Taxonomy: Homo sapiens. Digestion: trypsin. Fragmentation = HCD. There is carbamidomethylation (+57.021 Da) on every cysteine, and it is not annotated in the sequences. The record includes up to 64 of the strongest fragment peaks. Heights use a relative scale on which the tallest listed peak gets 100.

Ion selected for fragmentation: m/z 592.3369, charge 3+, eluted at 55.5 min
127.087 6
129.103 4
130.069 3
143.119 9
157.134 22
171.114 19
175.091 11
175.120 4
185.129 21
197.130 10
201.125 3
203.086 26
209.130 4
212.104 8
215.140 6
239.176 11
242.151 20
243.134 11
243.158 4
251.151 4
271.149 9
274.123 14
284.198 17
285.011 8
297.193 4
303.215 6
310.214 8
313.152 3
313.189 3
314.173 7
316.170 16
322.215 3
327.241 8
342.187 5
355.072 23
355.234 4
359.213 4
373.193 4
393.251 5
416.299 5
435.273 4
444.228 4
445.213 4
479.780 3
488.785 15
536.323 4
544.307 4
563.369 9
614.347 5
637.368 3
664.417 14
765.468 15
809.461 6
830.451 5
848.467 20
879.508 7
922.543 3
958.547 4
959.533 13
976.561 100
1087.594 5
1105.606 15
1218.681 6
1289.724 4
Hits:
  LGLAMALEPNTTFLRK (99%)
Modified residues: none
Formula: C80H135N21O22S
Monoisotopic mass: 1773.9811 Da
Precursor mass error: +4.4 ppm
Matched intensity: 72%
Protein: Fanconi anemia group E protein (FANCE, Q9HB96)
Residues: 510-525
Species: Homo sapiens
Observed mass: 1773.989 Da
Stretches of unproven order: L1-G2, R15-K16
Labelled peaks: 976.561 = y8; 203.086 = int(AM); 157.134 = int(LA-CO); 185.129 = int(LA); 242.151 = int(GLA); 171.114 = b2; 284.198 = b3; 316.170 = int(LAM); 765.468 = y6; 488.785 = y8(2+); 1105.606 = y9; 274.123 = int(AMA); 664.417 = y5; 959.533 = y8-NH3; 175.091 = int(AM-CO); 243.134 = int(LE); 563.369 = y4; 143.119 = a2; 212.104 = int(PN); 327.241 = a4; 879.508 = y7; 314.173 = int(ALE); 215.140 = int(LE-CO); 303.215 = y2; 1218.681 = y10; 416.299 = y3; 1087.594 = y9-H2O; 355.234 = b4; 129.103 = y1-H2O; 958.547 = y8-H2O; 373.193 = int(GLAM); 544.307 = y9-H2O(2+); 1289.724 = y11; 445.213 = int(MALE); 313.152 = int(PNT); 479.780 = y8-H2O(2+)